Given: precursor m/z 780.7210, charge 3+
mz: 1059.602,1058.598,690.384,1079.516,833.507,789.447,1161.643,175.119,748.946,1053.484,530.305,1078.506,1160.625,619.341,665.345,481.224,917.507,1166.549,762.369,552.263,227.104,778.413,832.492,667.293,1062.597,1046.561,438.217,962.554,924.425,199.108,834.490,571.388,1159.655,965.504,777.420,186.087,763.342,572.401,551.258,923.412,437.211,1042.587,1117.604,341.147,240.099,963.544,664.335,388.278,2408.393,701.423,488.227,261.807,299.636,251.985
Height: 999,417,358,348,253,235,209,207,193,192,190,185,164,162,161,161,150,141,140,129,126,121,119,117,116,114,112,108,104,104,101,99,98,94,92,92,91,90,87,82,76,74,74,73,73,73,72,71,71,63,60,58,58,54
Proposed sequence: NAVLEHMEELQEQVATLTER
Probability: 0.99
Modified residues: none | Calculated monoisotopic mass: 2339.1427 Da | Error: -0.7 ppm | Bond coverage: 11 of 19 | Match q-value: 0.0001 | Organism: Mus musculus | Measured neutral mass: 2339.141 Da | Order not shown by the fragments: N1-A2, V3-H6, M7-E8, T16-E19
What each peak is: y1 at 175.119; y5 at 619.341; y6 at 690.384; y7 at 789.447; y8 at 917.507; y9 at 1046.561; b2 at 186.087; b6 at 664.335; b8 at 924.425; b9 at 1053.484; b10 at 1166.549
Apparently also in the isolation window: GVLKDYTGEDVTPENFLAVLR (3+), giving b7 at 777.420; y9 at 1058.598; b10 at 1078.506; y10 at 1159.655

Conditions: Biological source: Mus musculus. The proteins were cleaved with trypsin. Instrument: Orbitrap Exploris 480; fragmentation: HCD.